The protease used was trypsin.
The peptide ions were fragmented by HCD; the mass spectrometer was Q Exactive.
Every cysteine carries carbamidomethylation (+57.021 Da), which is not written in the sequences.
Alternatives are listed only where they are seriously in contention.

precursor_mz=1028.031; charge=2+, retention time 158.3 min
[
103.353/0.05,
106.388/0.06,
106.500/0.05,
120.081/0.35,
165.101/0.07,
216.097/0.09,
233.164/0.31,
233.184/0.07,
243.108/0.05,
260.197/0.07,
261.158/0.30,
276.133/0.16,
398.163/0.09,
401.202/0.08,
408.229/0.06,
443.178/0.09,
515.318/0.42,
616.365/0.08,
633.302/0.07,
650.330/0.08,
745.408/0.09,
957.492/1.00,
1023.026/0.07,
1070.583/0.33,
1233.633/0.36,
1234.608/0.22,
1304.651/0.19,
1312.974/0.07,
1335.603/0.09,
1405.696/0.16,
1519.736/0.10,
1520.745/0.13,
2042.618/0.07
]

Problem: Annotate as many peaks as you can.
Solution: 260.197: y2 | 515.318: y5 | 616.365: y6 | 745.408: y7 | 957.492: y9 | 1070.583: y10 | 1233.633: y11 | 1304.651: y12 | 1405.696: y13 | 1519.736: y14 | 261.158: b2 | 408.229: b3 | 650.330: b5 | 633.302: b5-17 | 233.164: a2 | 216.097: internal NT | 243.108: internal QN | 276.133: internal FQ | 443.178: internal PDET | 120.081: immonium F | 1520.745: y14 iso1

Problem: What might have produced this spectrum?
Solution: IFFQNTAYLPDETPASLK, probability 99%